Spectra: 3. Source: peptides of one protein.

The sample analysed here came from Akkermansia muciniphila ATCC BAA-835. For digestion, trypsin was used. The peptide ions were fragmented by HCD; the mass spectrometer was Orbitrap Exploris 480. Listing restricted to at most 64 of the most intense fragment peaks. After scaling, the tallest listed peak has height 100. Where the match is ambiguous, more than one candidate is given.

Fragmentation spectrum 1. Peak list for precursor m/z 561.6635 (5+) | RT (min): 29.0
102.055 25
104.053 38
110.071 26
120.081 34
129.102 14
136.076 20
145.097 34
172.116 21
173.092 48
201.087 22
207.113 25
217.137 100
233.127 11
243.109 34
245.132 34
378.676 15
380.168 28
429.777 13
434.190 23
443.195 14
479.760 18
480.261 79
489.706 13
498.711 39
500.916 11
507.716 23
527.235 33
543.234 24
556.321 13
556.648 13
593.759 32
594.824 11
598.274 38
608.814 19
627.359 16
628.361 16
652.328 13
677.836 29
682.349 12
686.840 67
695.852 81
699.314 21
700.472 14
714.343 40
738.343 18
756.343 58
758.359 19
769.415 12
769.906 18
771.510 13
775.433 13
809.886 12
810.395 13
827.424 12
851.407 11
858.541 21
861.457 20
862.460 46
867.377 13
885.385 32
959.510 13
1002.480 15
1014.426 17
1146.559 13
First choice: MLSFFEKHPVSSPMTAEEGTAFHHS
Conf.: 99%
Other possibilities: nothing close
Fragment annotation: 102.055 -> E immonium, 104.053 -> M immonium, 110.071 -> H immonium, 120.081 -> F immonium, 145.097 -> int. TA-CO, 173.092 -> int. TA, 201.087 -> int. AE, 217.137 -> a2, 243.109 -> y2, 245.132 -> b2, 378.676 -> y7++, 380.168 -> y3, 434.190 -> y8-H2O++, 443.195 -> y8++, 498.711 -> y9-H2O++, 507.716 -> y9++, 527.235 -> y4, 543.234 -> y10++, 593.759 -> y11++, 598.274 -> y5, 608.814 -> b10++, 652.328 -> b11++, 686.840 -> b12-H2O++, 695.852 -> b12++, 699.314 -> y6, 756.343 -> y7, 809.886 -> b14++, 851.407 -> b15-H2O++, 867.377 -> y8-H2O, 885.385 -> y8, 1002.480 -> b8-H2O, 1014.426 -> y9

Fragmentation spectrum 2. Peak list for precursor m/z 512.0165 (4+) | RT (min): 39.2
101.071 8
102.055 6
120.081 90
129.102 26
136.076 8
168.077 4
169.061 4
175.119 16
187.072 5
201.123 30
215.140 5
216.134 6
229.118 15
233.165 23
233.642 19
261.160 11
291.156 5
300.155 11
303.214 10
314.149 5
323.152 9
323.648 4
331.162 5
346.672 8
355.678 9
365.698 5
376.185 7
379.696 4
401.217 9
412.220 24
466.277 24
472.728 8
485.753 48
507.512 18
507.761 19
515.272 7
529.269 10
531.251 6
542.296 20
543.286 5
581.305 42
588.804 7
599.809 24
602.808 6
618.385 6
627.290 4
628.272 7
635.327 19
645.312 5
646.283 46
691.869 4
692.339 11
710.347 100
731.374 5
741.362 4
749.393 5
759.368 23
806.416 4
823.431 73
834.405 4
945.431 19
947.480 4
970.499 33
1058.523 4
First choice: QGFSKDLADLFLEDYKR
Conf.: 99%
Other possibilities: nothing close
Fragment annotation: 101.071 -> a1, 102.055 -> E immonium, 120.081 -> F immonium, 136.076 -> Y immonium, 168.077 -> b2-H2O, 169.061 -> b2-NH3, 175.119 -> y1, 187.072 -> int. AD, 201.123 -> int. DL-CO, 216.134 -> int. SK, 229.118 -> int. DL, 233.165 -> int. LF-CO, 233.642 -> y3++, 261.160 -> int. LF, 291.156 -> y4++, 300.155 -> int. DLA, 303.214 -> y2, 323.152 -> b6-H2O++, 323.648 -> b6-NH3++, 331.162 -> int. SKD, 346.672 -> y5-H2O++, 355.678 -> y5++, 376.185 -> int. DLF, 379.696 -> b7-H2O++, 412.220 -> y6++, 466.277 -> y3, 472.728 -> b9-H2O++, 485.753 -> y7++, 507.512 -> precursor-H2O++++, 507.761 -> precursor-NH3++++, 529.269 -> b10-H2O++, 531.251 -> b5-NH3, 542.296 -> y8++, 581.305 -> y4, 599.809 -> y9++, 602.808 -> b11-H2O++, 635.327 -> y10++, 646.283 -> b6-NH3, 691.869 -> y11++, 692.339 -> y5-H2O, 710.347 -> y5, 759.368 -> b7-NH3, 823.431 -> y6, 945.431 -> b9-NH3, 970.499 -> y7, 1058.523 -> b10-NH3

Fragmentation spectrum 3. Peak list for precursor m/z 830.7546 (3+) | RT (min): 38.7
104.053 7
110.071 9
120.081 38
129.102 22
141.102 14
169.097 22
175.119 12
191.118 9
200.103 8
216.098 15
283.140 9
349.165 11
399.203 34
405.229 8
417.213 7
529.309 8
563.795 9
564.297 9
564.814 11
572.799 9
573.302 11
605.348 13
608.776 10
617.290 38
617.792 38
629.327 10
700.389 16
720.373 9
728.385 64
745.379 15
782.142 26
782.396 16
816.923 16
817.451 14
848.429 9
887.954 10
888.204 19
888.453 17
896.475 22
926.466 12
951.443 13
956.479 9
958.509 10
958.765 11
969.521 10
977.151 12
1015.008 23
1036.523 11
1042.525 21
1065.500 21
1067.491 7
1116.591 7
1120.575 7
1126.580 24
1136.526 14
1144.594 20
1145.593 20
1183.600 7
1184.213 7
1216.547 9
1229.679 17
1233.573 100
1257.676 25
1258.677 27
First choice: TRGWQVPAFTLPANCQDTVVMR
Conf.: 99%
Other possibilities: nothing close
Fragment annotation: 104.053 -> M immonium, 120.081 -> F immonium, 141.102 -> int. PA-CO, 169.097 -> int. PA, 175.119 -> y1, 283.140 -> int. PAN, 405.229 -> y3, 417.213 -> int. PAFT, 563.795 -> b10-H2O++, 564.297 -> b10-H2O++ 13C, 572.799 -> b10++, 573.302 -> b10++ 13C, 605.348 -> y5, 608.776 -> y11-NH3++, 617.290 -> y11++, 617.792 -> y11++ 13C, 700.389 -> a6, 720.373 -> y6, 728.385 -> b6, 848.429 -> y7, 896.475 -> b8, 951.443 -> y8, 1116.591 -> a10, 1126.580 -> b10-H2O, 1136.526 -> y10, 1144.594 -> b10, 1145.593 -> b10 13C, 1216.547 -> y11-NH3, 1229.679 -> a11, 1233.573 -> y11, 1257.676 -> b11, 1258.677 -> b11 13C

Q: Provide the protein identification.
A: Glutamate decarboxylase (Amuc_0372, B2UN99).

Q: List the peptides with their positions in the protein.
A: TRGWQVPAFTLPANCQDTVVMR (399-420), QGFSKDLADLFLEDYKR (425-441), MLSFFEKHPVSSPMTAEEGTAFHHS (442-466).

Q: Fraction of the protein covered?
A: Sequence coverage is 14% (64 of 466 residues).